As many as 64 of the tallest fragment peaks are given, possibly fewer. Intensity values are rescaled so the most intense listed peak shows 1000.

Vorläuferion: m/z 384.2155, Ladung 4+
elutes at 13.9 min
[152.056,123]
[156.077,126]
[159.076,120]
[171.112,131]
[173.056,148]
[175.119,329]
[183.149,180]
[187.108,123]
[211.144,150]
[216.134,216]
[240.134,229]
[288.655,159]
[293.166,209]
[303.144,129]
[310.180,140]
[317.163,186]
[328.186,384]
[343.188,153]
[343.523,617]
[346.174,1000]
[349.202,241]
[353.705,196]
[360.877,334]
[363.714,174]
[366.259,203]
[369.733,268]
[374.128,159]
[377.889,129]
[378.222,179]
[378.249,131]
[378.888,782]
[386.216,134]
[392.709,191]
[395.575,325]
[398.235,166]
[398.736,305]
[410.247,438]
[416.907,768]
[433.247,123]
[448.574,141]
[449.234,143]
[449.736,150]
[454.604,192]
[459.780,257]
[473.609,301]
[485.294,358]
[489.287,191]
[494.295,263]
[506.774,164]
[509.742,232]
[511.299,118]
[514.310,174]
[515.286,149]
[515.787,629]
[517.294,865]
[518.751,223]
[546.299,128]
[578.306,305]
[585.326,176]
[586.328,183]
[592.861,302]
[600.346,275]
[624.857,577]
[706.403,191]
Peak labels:
* 175.119 = y1
* 578.306 = y4
* 706.403 = y5
* 353.705 = y5++
* 410.247 = y6++
* 459.780 = y7++
* 517.294 = y8++
* 624.857 = y10++
* 416.907 = y10+++
* 454.604 = y11+++
* 473.609 = y12+++
* 173.056 = b2
* 386.216 = y3-CH4SO
* 514.310 = y4-CH4SO
* 378.249 = y6-CH4SO++
* 485.294 = y8-CH4SO++
* 592.861 = y10-CH4SO++
* 328.186 = internal-DVL
Ranked matches: {"DGISKDVLKKM[+15.9949]QR": "99%"}
Theoretical neutral mass: 1532.8345 Da; Error: -1.0 ppm; Share of listed intensity explained: 36%; Cleavages seen: 9 of 12; Source protein: Probable ATP-dependent RNA helicase DHX40 (DHX40, Q8IX18); Protein's organism: Homo sapiens; Residues whose order the peaks leave open: S4-K5, K10-Q12

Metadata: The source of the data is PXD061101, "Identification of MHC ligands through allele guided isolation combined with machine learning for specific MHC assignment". Sample species: Homo sapiens. The study tests how the acetonitrile concentration used to elute MHC class I ligands from C18 cartridges changes which ligands are recovered, including modified peptides and allele-specific ligands. Immunoprecipitated MHC eluates from one cell line lysate were split and eluted with 5%, 20%, 35%, 50% acetonitrile or a sequential mix. The data also support a new MHC class I ligand prediction algorithm. Recorded for this sample: strain: LP-1; material: cell line MHC class I immunopeptides; extract: 50% acetonitrile C18 elution. The peptides went into the measurement without being digested by a protease. The spectra come from Q Exactive, and fragmentation was by HCD.